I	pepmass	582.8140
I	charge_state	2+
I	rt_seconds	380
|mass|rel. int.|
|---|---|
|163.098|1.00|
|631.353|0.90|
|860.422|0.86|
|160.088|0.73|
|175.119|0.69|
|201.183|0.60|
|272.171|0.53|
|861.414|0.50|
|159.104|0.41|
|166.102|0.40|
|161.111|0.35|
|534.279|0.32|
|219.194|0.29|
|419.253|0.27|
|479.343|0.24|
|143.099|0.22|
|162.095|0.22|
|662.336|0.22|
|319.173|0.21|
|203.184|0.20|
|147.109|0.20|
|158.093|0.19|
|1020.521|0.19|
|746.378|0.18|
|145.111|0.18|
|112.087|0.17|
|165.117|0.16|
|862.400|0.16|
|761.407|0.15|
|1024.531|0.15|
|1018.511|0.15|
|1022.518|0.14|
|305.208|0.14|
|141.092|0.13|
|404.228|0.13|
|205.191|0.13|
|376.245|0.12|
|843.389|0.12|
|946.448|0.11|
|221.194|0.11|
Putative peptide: [iTRAQ8plex]-NDGAVAGTR, probability 99%
Modifications: an iTRAQ 8-plex tag on the N-terminus
Formula: C40[13C]7H81N16[15N]O17
Calculated mass: 1163.6202 Da
Precursor mass error: -5.8 ppm
Bonds covered: 5 of 8
Order not shown by the fragments: G3-A4, A6-T8
Peak annotations: 112.09 [imm R-NH3], 158.09 [y1-NH3], 175.12 [y1], 404.23 [y4], 419.25 [b1], 534.28 [b2], 631.35 [y7], 662.34 [b4], 746.38 [y8], 761.41 [b5]

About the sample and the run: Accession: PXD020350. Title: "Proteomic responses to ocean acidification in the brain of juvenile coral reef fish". The biological source of the sample is Acanthochromis polyacanthus. The sample: material: whole brain; time: juvenile, 5 weeks old; extract: protein, tryptic peptides, SCX fractionated; mixed channels: control and elevated CO2 (short-term, long-term, inter-generational) for sensitive and tolerant parental phenotypes. Cleavage enzyme: trypsin. Spectra were acquired on Q Exactive HF.